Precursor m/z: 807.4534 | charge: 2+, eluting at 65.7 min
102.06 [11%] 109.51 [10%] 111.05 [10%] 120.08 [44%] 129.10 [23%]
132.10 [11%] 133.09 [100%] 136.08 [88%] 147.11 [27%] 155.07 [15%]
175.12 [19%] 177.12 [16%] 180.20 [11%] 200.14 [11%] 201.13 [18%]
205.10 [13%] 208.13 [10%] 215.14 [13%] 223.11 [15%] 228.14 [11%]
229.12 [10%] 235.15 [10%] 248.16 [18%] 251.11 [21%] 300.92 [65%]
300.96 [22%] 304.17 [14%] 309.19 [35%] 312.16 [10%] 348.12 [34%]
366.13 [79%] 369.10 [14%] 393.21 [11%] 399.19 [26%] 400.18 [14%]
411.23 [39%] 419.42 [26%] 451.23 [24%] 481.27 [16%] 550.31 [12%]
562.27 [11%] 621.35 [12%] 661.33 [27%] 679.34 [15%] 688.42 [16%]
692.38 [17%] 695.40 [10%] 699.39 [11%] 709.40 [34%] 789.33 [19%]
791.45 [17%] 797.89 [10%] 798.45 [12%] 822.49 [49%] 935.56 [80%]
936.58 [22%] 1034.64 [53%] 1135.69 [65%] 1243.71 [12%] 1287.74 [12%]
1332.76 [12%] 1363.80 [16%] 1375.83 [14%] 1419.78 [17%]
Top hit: YSDLTVILNALYTK
Estimated confidence: 99%
Molecular formula: C75H120N16O23
Mass error: +13.0 ppm
Explained intensity: 49%
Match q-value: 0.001
Protein's organism: Carnobacterium maltaromaticum
Residues the ladder does not order: Y1-S2, N9-L11
Ion assignments: y1-H2O (129.10), imm(Y) (136.08), y1 (147.11), LN-CO internal (200.14), TV internal (201.13), LT internal (215.14), a2 (223.11), LN internal (228.14), DL internal (229.12), y2 (248.16), b2 (251.11), b3-H2O (348.12), b3 (366.13), y3 (411.23), b6-H2O (661.33), b6 (679.34), y6 (709.40), parent-H2O²⁺ (798.45), y7 (822.49), y8 (935.56), y9 (1034.64), y10 (1135.69), y12 (1363.80)

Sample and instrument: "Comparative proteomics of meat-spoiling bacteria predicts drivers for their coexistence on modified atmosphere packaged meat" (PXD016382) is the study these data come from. Sample conditions: material: bacterial cells; medium: meat simulation medium; time: exponential growth phase. The protein sample was treated with trypsin for digestion. Instrument: Q Exactive HF-X (fragmentation by HCD).